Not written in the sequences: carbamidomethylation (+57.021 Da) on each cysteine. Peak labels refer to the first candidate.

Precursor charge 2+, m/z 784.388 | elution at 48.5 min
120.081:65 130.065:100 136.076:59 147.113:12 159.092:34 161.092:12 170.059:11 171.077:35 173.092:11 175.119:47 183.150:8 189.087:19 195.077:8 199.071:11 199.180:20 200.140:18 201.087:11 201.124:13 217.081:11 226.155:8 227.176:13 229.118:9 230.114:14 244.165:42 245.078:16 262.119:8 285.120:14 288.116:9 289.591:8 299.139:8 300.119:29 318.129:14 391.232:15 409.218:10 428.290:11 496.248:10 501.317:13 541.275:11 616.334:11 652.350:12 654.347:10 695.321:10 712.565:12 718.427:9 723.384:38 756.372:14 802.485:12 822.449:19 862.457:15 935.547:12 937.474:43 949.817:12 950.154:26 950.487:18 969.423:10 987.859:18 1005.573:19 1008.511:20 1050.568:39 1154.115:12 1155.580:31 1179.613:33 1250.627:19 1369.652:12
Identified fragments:
  147.113 y1
  244.165 y2
  391.232 y3
  652.350 y5
  723.384 y6
  822.449 y7
  935.547 y8
  1050.568 y9
  1179.613 y10
  1250.627 y11
  189.087 b2
  318.129 b3
  226.155 y2-H2O
  171.077 b2-H2O
  300.119 b3-H2O
  161.092 a2
  120.081 Imm-F
Potential peptides: {"TSEAEDLVANFFPK": "very high"}
PTMs: none; Molecular formula: C71H106N16O24; Calculated monoisotopic mass: 1566.7566 Da; Matched intensity: 34%; Protein match: Proteasome activator complex subunit 3 (PSME3, P61289); Location: 23-36; Species: Homo sapiens; Residues whose order the peaks leave open: T1-S2, N10-F11

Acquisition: The sample under study is from Homo sapiens. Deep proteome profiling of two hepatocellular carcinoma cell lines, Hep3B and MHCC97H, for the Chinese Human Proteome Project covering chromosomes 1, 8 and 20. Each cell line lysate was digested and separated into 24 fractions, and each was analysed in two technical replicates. Experimental condition: run type: fraction series; strain: MHCC97H; material: cells; health: hepatocellular carcinoma; method: Q Exactive, data-dependent LC-MS/MS; fraction: fraction 11. Fragment ions were generated by HCD.